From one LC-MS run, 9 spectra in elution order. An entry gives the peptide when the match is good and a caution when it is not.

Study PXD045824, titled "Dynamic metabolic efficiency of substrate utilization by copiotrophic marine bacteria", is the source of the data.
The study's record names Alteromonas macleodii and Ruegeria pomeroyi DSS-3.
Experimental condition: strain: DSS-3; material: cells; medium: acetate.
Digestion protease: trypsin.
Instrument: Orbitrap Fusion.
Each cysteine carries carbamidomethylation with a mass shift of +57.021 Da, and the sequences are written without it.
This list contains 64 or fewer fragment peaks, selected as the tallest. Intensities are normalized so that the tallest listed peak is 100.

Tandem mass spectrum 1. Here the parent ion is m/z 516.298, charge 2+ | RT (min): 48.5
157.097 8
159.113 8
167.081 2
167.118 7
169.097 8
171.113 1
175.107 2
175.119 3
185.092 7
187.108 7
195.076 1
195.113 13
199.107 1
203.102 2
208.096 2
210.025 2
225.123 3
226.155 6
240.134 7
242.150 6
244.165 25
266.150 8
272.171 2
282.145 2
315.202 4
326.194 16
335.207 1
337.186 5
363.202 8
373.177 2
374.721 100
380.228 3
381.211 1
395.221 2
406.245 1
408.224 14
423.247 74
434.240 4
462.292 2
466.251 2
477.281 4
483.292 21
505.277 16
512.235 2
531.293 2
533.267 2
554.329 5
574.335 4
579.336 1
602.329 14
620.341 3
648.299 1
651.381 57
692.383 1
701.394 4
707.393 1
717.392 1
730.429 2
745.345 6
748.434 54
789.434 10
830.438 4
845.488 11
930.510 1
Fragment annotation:
| m/z | ion |
|---|---|
| 244.165 | y2 +PK |
| 315.202 | y3 +A |
| 483.292 | y5 +PA |
| 242.150 | y5^2 |
| 554.329 | y6 +A |
| 651.381 | y7 +P |
| 326.194 | y7^2 |
| 748.434 | y8 +P |
| 374.721 | y8^2 |
| 845.488 | y9 +P |
| 423.247 | y9^2 |
| 187.108 | b2 +VS |
| 381.211 | b4 +PP |
| 717.392 | b8 |
| 226.155 | y2-H2O |
| 169.097 | b2-H2O |
| 266.150 | b3-H2O |
| 363.202 | b4-H2O |
| 531.293 | b6-H2O |
| 159.113 | a2 |
| 157.097 | int SP-CO |
| 167.081 | int SP-H2O |
| 167.118 | int PP-CO |
| 185.092 | int SP |
| 195.113 | int PP |
| 240.134 | int APA |
| 282.145 | int SPP |
| 337.186 | int PAPA |
| 408.224 | int PAPAA |
| 434.240 | int PPAPA |
| 505.277 | int PPAPAA |
Possible identities:
1. VSPPPAPAAPK (90%)
PTMs: none; Molecular formula: C48H78N12O13

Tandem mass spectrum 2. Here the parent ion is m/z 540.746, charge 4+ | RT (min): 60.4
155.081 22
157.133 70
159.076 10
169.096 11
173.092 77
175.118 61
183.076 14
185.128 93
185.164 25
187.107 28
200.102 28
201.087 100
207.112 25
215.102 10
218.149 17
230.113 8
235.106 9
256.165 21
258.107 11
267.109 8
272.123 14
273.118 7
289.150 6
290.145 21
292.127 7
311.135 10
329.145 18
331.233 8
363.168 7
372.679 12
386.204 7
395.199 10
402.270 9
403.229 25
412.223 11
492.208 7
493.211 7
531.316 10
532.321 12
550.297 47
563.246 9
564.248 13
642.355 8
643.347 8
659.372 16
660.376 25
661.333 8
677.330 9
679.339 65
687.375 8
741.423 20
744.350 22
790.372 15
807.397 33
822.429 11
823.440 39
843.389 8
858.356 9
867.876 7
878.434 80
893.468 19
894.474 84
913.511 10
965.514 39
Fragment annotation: none made
Possible identities: no reliable match
Part of the spectrum fits: AEAQEFIDR/2 at m/z 539.76, with y1 175.118, b2 201.087, b3 272.123, y2 290.145, y3 403.229, y4 550.297, y5 679.339, y6 807.397, y7 878.434

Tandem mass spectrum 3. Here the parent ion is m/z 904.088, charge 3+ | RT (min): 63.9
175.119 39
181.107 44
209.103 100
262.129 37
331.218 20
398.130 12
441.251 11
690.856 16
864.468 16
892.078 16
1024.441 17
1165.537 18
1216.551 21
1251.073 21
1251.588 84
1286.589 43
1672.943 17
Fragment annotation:
| m/z | ion |
|---|---|
| 175.119 | y1 +R |
| 331.218 | y2 +R |
| 441.251 | y7^2 |
| 690.856 | y11^2 |
| 1251.073 | y22^2 |
| 1286.589 | y23^2 +A |
| 209.103 | b2 +HA |
| 864.468 | y7-NH3 |
| 262.129 | b3-H2O |
| 181.107 | a2 |
Possible identities:
1. HAATCSVNSNDTAPCIEPLPQDRR via the M+1 peak (90%)
PTMs: only the fixed ones; Molecular formula: C109H177N37O40S2

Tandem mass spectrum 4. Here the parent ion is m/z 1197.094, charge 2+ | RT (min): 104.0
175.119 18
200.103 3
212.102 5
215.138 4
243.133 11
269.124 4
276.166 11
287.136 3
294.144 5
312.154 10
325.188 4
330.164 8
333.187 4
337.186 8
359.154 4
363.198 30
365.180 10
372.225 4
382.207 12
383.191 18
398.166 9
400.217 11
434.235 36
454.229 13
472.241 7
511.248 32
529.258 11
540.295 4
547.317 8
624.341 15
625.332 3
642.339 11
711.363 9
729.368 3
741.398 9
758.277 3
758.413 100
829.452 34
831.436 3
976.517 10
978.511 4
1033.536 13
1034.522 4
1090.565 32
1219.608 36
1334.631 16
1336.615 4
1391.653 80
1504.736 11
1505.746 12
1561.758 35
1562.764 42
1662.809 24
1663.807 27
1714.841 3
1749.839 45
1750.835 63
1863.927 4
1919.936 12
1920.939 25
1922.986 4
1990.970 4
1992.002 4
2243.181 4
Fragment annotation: none made
Possible identities: not identified
Part of the spectrum fits: ELSAAGLSTGIGDEGGFAPNIASTR/2 at m/z 1196.09, with y1 175.119, b2 243.133, y2 276.166, b3 330.164, y3 363.198, y4 434.235, b5 472.241, b6 529.258, y5 547.317, y7 758.413, y8 829.452, y9 976.517, y10 1033.536, y11 1090.565, y12 1219.608, y13 1334.631, y14 1391.653, y15 1504.736, y16 1561.758, y17 1662.809, y18 1749.839, y20 1919.936, y21 1990.970

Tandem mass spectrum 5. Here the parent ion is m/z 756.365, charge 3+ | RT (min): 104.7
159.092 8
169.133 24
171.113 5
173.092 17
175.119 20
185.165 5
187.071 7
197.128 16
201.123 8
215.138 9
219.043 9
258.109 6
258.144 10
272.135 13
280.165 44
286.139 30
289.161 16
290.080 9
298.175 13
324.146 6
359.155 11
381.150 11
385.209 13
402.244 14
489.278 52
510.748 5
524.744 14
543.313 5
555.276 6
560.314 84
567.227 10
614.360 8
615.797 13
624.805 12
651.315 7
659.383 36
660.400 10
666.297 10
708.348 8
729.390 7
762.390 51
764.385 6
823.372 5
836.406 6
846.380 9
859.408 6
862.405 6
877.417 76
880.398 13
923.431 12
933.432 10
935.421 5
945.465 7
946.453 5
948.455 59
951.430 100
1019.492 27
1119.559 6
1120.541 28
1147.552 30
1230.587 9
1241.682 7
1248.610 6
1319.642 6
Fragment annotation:
| m/z | ion |
|---|---|
| 175.119 | y1 +R |
| 289.161 | y2 +N |
| 402.244 | y3 +L |
| 933.432 | b16^2 |
| 272.135 | y2-NH3 |
| 823.372 | b14-H2O^2 |
Possible identities:
1. NRRIFDMDGNDVTETTLNR (60%)
2. none of these (40%)

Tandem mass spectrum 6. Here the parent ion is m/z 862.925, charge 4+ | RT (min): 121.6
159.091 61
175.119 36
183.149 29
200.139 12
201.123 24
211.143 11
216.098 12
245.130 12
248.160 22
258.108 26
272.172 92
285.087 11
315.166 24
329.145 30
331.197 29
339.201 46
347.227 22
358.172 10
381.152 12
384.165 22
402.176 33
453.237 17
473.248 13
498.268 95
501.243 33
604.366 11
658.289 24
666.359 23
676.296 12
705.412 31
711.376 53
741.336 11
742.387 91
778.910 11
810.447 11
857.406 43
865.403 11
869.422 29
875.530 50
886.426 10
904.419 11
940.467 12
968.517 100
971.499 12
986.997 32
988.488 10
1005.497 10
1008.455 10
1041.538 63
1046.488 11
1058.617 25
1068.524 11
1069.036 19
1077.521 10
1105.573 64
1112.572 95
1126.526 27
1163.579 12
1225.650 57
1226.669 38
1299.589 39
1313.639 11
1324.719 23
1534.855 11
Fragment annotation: none made
Possible identities: none found
Part of the spectrum fits: WSQVIAALDPAGWSPK/2 at m/z 863.46, with y3 331.197, b3 402.176, b4 501.243, y7 742.387, y10 1041.538, y11 1112.572, y12 1225.650, y13 1324.719

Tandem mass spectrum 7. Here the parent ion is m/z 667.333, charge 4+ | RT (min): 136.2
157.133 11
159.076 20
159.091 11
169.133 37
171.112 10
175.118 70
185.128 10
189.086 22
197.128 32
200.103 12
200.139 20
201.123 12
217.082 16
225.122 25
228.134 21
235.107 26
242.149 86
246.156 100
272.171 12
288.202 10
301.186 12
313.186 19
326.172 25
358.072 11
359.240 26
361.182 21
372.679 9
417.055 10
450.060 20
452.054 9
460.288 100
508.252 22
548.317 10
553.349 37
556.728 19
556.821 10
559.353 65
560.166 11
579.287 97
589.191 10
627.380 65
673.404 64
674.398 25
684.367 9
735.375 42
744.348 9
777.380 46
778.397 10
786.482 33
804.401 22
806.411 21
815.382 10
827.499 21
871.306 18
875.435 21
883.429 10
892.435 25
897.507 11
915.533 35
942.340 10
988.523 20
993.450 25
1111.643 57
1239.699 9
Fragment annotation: none made
Possible identities: not identified

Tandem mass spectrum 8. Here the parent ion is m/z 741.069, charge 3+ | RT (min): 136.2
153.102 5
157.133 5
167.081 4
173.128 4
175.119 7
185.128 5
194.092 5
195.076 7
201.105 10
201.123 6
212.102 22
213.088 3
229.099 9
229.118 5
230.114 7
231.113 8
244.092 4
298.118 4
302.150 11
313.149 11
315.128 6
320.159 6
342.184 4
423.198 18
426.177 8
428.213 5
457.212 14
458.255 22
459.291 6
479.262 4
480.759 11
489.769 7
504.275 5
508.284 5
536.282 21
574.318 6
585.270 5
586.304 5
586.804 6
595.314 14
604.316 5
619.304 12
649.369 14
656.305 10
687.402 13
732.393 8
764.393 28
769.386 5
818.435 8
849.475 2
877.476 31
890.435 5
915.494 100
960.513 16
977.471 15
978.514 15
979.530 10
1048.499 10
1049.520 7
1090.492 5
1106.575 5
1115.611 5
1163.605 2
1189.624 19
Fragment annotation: none made
Possible identities: unidentified

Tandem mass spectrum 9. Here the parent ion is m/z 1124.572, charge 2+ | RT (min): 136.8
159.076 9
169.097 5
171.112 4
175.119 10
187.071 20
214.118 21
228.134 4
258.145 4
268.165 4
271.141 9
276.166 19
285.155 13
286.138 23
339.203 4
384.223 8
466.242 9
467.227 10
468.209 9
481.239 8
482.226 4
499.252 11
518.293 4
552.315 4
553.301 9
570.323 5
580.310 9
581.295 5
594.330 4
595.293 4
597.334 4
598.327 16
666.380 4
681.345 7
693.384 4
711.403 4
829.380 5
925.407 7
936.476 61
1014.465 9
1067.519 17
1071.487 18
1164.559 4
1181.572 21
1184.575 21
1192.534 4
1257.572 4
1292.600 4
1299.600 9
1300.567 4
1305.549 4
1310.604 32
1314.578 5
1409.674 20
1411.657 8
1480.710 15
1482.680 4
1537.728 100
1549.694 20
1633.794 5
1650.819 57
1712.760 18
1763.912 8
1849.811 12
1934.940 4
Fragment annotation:
| m/z | ion |
|---|---|
| 175.119 | y1 +R |
| 276.166 | y2 +T |
| 518.293 | y4 +LE |
| 936.476 | y8 |
| 1067.519 | y9 +M |
| 1181.572 | y10 +N |
| 1310.604 | y11 +E |
| 1409.674 | y12 +V |
| 1480.710 | y13 +A |
| 1537.728 | y14 +G |
| 1650.819 | y15 +I |
| 1763.912 | y16 +I |
| 214.118 | b2 +VN |
| 597.334 | b6 |
| 1292.600 | y11-H2O |
| 1633.794 | y15-NH3 |
| 466.242 | b5-H2O |
| 467.227 | b5-NH3 |
| 580.310 | b6-NH3 |
| 159.076 | int GT |
| 171.112 | int IG |
| 228.134 | int NI |
| 271.141 | int NVG |
| 285.155 | int GNI |
| 384.223 | int VGNI |
Possible identities:
1. VNVGNIIGAVENMPGTYLETR via the M+1 peak (90%)
PTMs: none; Molecular formula: C97H159N27O32S
Probably co-isolated: DAVAGSNMNEGGSYGIHYSYDLGGGASFEAGYR/3 at m/z 1124.82, with b2 187.071, b3 286.138, y7 829.380, y10 1014.465, y11 1071.487, y12 1184.575, y13 1299.600, y15 1549.694, y16 1712.760, y17 1849.811